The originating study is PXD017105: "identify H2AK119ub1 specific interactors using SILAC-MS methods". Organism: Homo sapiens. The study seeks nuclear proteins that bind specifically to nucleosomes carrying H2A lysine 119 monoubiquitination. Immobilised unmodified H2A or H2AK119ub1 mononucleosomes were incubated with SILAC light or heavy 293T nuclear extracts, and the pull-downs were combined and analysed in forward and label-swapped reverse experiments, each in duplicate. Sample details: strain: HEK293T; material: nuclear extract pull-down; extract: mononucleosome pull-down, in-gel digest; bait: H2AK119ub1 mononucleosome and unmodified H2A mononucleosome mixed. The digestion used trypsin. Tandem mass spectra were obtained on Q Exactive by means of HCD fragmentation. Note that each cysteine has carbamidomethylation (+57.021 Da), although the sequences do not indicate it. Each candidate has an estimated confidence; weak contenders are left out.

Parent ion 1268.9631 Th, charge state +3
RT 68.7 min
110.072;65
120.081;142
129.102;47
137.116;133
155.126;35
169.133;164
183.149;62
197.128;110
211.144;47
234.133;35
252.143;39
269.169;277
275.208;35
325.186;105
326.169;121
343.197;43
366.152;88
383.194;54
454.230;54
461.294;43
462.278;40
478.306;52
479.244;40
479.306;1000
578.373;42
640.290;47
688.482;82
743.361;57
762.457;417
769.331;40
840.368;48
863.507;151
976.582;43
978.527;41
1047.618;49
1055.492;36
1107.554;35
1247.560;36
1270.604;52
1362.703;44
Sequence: GDLDTAAVK[Label:13C(6)15N(2)]VEFDEEFSGAPVEGAGEEALTPSVPINK[Label:13C(6)15N(2)]
Posterior probability: 0.90
Monoisotopic mass: 3803.8600 Da
Explained intensity: 81%
Cleavages seen: 10 of 36
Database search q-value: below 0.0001
Source protein: DNA topoisomerase 2-beta (TOP2B, Q02880)
Protein positions: 1263-1299
Organism: Homo sapiens
Identified fragments: 155.126 is y1+ +K[Label:13C(6)15N(2)], 269.169 is y2+ +N, 479.306 is y4+ +PI, 578.373 is y5+ +V, 762.457 is y7+ +PS, 863.507 is y8+ +T, 976.582 is y9+ +L, 1047.618 is y10+ +A, 743.361 is b8+, 978.527 is b10+ +K[Label:13C(6)15N(2)]V, 137.116 is y1-H2O+, 252.143 is y2-NH3+, 461.294 is y4-H2O+, 462.278 is y4-NH3+, 169.133 is int(PV-CO), 183.149 is int(PI-CO), 197.128 is int(PV), 211.144 is int(PI), 325.186 is int(PIN), 326.169 is int(PVE), 343.197 is int(TAAV), 383.194 is int(PVEG), 454.230 is int(PVEGA), 120.081 is immonium F